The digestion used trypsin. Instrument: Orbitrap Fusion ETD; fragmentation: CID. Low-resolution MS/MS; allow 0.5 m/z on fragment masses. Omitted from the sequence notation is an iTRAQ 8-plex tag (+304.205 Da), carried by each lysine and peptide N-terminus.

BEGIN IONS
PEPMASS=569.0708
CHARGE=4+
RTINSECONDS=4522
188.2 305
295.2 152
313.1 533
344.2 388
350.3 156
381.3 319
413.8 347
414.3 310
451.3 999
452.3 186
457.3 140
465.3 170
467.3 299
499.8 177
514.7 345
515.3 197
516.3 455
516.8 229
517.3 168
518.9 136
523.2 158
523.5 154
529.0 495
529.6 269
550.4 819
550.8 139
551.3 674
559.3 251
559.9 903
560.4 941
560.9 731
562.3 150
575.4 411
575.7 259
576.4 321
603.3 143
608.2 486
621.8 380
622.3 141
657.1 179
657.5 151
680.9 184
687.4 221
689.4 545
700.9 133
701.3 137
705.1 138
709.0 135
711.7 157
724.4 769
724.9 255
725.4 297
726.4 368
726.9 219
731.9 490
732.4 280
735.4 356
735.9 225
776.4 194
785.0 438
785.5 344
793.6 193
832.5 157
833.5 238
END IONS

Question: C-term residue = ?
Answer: Lysine, symbol K.

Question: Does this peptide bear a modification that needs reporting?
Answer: No.

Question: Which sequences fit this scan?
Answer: TVAIHSDVDASSVHVK
Chance of being right: 99%

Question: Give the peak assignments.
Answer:
451.3  y1
550.4  y2
687.4  y3
680.9  y10++
724.4  y11++
689.4  b4
413.8  b5++
457.3  b6++
514.7  b7++
621.8  b9++
657.5  b10++
701.3  b11++
452.3  y1 13C

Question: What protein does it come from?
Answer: Propionyl-CoA carboxylase alpha chain, mitochondrial (PCCA, P05165), residues 89 to 104.